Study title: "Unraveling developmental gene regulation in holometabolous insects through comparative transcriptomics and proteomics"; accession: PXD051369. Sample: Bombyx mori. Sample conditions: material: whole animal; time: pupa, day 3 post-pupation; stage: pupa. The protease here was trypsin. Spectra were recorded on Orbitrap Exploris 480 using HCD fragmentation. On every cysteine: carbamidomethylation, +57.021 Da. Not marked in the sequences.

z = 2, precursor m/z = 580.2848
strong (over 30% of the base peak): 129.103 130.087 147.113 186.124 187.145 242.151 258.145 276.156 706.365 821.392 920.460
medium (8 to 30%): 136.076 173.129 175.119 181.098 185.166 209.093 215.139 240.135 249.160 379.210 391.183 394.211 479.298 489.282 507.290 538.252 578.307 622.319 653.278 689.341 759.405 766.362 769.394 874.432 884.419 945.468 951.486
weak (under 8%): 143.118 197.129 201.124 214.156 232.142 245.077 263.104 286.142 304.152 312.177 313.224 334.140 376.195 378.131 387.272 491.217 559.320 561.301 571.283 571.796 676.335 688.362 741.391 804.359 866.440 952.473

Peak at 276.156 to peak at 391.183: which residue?
That is a gap of 115.027, so it matches aspartate (D) (residue mass 115.027).

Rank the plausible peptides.
(pyro)-QPGKLDFDEK - confident

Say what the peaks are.
129.103 y1-H2O; 130.087 y1-NH3; 147.113 y1; 181.098 a2; 209.093 b2; 258.145 y2-H2O; 276.156 y2; 376.195 b4-H2O; 378.131 internal-DFD; 391.183 y3; 394.211 b4; 479.298 a5; 489.282 b5-H2O; 491.217 internal-LDFD; 507.290 b5; 538.252 y4; 571.283 p-H2O++; 622.319 b6; 653.278 y5; 741.391 a7; 766.362 y6; 769.394 b7; 884.419 b8; 951.486 y8